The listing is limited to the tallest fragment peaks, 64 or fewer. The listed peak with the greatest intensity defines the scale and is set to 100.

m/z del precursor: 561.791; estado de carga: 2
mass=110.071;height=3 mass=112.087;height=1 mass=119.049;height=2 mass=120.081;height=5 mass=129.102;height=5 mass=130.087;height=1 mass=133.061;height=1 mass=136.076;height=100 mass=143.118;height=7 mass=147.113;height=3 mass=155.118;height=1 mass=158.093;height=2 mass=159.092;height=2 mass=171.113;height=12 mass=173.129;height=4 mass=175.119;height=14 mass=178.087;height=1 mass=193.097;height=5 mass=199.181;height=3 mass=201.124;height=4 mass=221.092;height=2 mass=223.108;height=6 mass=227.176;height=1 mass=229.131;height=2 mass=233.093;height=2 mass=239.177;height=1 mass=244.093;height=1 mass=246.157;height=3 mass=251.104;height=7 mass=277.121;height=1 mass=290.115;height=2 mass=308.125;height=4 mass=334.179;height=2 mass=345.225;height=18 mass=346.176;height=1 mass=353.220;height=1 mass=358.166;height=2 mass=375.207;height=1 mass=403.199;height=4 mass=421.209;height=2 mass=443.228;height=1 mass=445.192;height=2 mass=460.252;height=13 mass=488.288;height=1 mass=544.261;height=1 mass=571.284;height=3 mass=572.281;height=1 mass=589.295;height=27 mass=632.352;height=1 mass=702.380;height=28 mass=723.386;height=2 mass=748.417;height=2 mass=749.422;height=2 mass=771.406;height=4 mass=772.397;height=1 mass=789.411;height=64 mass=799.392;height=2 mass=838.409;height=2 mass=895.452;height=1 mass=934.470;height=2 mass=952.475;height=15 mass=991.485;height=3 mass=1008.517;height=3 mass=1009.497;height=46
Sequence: LGYSLEDVAR [50%]; IGYSLEDVAR [50%]
The I/L forms fit the peaks equally well.
Neutral mass: 1121.567 Da
Peak labels (first sequence): y1 (175.119), y2 (246.157), y3 (345.225), y4 (460.252), y5 (589.295), y6 (702.380), y7 (789.411), y8 (952.475), y9 (1009.497), b2 (171.113), b3 (334.179), b4 (421.209), y1-17 (158.093), y2-17 (229.131), y4-17 (443.228), y5-18 (571.284), y7-18 (771.406), y8-18 (934.470), y9-18 (991.485), b4-18 (403.199), a2 (143.118), SL-28 internal (173.129), GY-28 internal (193.097), SL internal (201.124), GY internal (221.092), YS-28 internal (223.108), YS-18 internal (233.093), YS internal (251.104), GYS-18 internal (290.115), GYS internal (308.125), SLED internal (445.192), Imm-R-17 (112.087), Imm-Y (136.076)

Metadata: Protease used: trypsin. Tandem mass spectra were obtained by HCD.